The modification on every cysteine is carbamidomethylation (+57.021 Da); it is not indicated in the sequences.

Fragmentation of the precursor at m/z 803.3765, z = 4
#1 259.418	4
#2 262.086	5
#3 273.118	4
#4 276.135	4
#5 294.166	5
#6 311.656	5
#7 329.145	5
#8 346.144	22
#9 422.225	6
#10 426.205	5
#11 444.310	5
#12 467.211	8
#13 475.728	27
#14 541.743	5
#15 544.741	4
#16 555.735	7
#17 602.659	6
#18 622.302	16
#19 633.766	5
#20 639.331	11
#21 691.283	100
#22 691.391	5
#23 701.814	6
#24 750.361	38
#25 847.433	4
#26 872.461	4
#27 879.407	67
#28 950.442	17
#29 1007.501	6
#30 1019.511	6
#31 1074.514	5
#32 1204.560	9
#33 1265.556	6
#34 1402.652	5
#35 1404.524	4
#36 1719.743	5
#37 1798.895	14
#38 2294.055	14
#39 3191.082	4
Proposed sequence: RHQEAQEACSSQGLILHGSGM[Oxidation]LLPCGSDR
Reliability: 99%
Formula: C129H212N44O46S3 | Matched intensity: 80% | Protein match: Amyloid beta precursor like protein 1 (APLP1, P51693) | Neutral mass: 3209.477 Da | Order not shown by the fragments: R1-H2, S11-Q12, G13-L16, G18-M21, P24-R29
Fragment ions:
#1 259.418	4 <n/a>
#2 262.086	5 <n/a>
#3 273.118	4 <y2-NH3>
#4 276.135	4 <b4^2>
#5 294.166	5 <b2>
#6 311.656	5 <b5^2>
#7 329.145	5 <int. QEA>
#8 346.144	22 <y6^2>
#9 422.225	6 <b3>
#10 426.205	5 <n/a>
#11 444.310	5 <n/a>
#12 467.211	8 <b8-NH3^2>
#13 475.728	27 <b8^2>
#14 541.743	5 <n/a>
#15 544.741	4 <n/a>
#16 555.735	7 <b9^2>
#17 602.659	6 <n/a>
#18 622.302	16 <b5>
#19 633.766	5 <b11-H2O^2>
#20 639.331	11 <n/a>
#21 691.283	100 <y6>
#22 691.391	5 <n/a>
#23 701.814	6 <y13^2>
#24 750.361	38 <b6>
#25 847.433	4 <n/a>
#26 872.461	4 <n/a>
#27 879.407	67 <b7>
#28 950.442	17 <b8>
#29 1007.501	6 <y19^2>
#30 1019.511	6 <n/a>
#31 1074.514	5 <n/a>
#32 1204.560	9 <n/a>
#33 1265.556	6 <y12>
#34 1402.652	5 <n/a>
#35 1404.524	4 <n/a>
#36 1719.743	5 <n/a>
#37 1798.895	14 <y17>
#38 2294.055	14 <b21>
#39 3191.082	4 <n/a>

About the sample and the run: The sample under study is from Homo sapiens. Recorded for this sample: material: cerebrospinal fluid. enzyme=trypsin. The spectra were recorded on Q Exactive. Where isotope peaks gave a fragment's charge, it was converted to its singly charged m/z.